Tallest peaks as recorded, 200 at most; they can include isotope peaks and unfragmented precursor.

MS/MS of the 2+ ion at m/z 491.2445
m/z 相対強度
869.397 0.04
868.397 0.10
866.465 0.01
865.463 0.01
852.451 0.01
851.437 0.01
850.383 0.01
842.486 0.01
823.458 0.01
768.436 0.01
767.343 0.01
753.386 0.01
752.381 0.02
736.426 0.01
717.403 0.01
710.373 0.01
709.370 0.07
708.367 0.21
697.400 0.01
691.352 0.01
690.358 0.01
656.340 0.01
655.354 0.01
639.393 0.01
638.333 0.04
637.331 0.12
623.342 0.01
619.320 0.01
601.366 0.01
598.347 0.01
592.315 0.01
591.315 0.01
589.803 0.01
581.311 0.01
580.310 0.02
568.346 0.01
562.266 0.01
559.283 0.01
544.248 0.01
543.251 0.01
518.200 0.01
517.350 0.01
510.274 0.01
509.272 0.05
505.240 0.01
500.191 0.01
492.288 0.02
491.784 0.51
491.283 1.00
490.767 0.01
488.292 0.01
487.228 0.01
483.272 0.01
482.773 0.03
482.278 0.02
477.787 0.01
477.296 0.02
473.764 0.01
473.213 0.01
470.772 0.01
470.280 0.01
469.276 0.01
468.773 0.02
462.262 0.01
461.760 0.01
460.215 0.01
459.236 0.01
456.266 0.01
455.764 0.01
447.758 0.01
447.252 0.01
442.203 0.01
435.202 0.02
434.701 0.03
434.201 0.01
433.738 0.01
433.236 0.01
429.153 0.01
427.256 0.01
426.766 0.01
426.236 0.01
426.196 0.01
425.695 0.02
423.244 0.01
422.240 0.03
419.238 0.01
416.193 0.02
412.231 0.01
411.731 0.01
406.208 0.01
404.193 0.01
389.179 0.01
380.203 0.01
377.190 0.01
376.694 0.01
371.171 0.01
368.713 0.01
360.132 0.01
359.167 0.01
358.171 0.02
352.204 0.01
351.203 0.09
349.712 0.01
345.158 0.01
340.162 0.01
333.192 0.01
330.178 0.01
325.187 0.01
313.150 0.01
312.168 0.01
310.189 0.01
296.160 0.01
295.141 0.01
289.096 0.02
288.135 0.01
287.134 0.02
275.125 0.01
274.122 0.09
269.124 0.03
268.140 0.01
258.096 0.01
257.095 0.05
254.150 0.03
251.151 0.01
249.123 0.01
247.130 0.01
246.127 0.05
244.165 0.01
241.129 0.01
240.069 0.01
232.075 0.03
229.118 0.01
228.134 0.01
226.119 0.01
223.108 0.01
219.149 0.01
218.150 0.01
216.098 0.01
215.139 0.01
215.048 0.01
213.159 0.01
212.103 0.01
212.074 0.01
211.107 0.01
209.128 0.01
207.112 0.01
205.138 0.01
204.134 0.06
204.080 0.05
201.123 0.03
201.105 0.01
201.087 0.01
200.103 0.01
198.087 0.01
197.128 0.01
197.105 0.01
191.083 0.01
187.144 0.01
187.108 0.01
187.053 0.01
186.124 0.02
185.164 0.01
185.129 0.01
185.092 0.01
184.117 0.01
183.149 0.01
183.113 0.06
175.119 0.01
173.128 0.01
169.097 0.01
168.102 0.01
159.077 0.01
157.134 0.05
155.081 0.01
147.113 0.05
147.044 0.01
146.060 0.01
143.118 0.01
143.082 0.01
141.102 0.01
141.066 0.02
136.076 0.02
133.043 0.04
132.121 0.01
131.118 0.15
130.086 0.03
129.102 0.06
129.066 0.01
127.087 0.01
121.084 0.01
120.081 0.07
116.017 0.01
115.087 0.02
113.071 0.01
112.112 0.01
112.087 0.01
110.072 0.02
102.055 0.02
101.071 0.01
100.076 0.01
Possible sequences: {"IC[+57.0215]AGASAFGK": "99%"}
Modifications: carbamidomethylation on C2
Formula: C42H68N12O13S
Calculated monoisotopic mass: 980.4750 Da
Error: -0.5 ppm
Cleavages seen: 9 of 9
Protein: Electron transfer flavoprotein subunit alpha, mitochondrial (ETFA, P13804)
Residues: 108-117
Organism: Homo sapiens
Fragment matches: [(147.11, "y1 +K"), (204.13, "y2 +G"), (351.20, "y3 +F"), (422.24, "y4 +A"), (509.27, "y5 +S"), (580.31, "y6 +A"), (637.33, "y7 +G"), (708.37, "y8 +A"), (868.40, "y9 +C[+57.0215]"), (434.70, "y9++"), (274.12, "b2 +IC[+57.0215]"), (345.16, "b3 +A"), (473.21, "b5 +GA"), (129.10, "y1-H2O"), (130.09, "y1-NH3"), (186.12, "y2-H2O"), (187.11, "y2-NH3"), (333.19, "y3-H2O"), (619.32, "y7-H2O"), (690.36, "y8-H2O"), (850.38, "y9-H2O"), (425.70, "y9-H2O++"), (246.13, "a2"), (101.07, "internal-AG-CO"), (129.07, "internal-AG"), (141.07, "internal-AS-H2O"), (159.08, "internal-AS"), (198.09, "internal-GAS-H2O"), (200.10, "internal-AGA"), (204.08, "internal-C[+57.0215]A-CO"), (216.10, "internal-GAS"), (232.08, "internal-C[+57.0215]A"), (287.13, "internal-AGAS"), (289.10, "internal-C[+57.0215]AG"), (360.13, "internal-C[+57.0215]AGA"), (120.08, "immonium F"), (133.04, "immonium C(cam)"), (121.08, "immonium F 13C"), (205.14, "y2 13C"), (247.13, "a2 13C"), (275.13, "b2 13C"), (288.14, "internal-AGAS 13C"), (352.20, "y3 13C"), (423.24, "y4 13C"), (426.20, "y9-H2O++ 13C"), (435.20, "y9++ 13C"), (510.27, "y5 13C"), (581.31, "y6 13C"), (638.33, "y7 13C"), (709.37, "y8 13C"), (710.37, "y8 13C2"), (869.40, "y9 13C")]

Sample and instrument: Origin (species): Homo sapiens. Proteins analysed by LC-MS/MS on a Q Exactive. The sample: method: Q Exactive, LC-MS/MS. Precursors were fragmented using HCD.